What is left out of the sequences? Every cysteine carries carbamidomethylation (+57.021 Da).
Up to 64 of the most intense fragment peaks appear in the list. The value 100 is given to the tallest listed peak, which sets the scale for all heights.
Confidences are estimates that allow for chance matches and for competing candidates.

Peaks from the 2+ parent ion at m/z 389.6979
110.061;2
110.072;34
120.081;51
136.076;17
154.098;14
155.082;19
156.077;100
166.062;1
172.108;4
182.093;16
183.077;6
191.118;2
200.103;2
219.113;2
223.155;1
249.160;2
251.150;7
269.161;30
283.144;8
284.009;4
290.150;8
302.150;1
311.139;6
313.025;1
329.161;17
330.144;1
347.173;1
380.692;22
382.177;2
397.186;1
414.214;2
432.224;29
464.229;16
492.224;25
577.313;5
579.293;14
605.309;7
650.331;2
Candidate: QAFYLH [99%]
Modifications: none; Chemical formula: C38H51N9O9; Calculated monoisotopic mass: 777.3810 Da; Bonds covered: 5 of 5; Protein's organism: Homo sapiens; Observed mass: 777.381 Da
Ions assigned: imm H 110.072, imm F 120.081, imm Y 136.076, y1 156.077, a2 172.108, b2-18 182.093, b2-17 183.077, internal-AF-28 191.118, b2 200.103, internal-AF 219.113, y2-18 251.150, y2 269.161, internal-FY-28 283.144, y4^2 290.150, internal-FY 311.139, b3-18 329.161, b3-17 330.144, b3 347.173, precursor-18^2 380.692, internal-AFY 382.177, y3-18 414.214, y3 432.224, b4-18 492.224, y4 579.293, b5-18 605.309, y5 650.331

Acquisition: Source organism: Homo sapiens. The fragments were produced by HCD.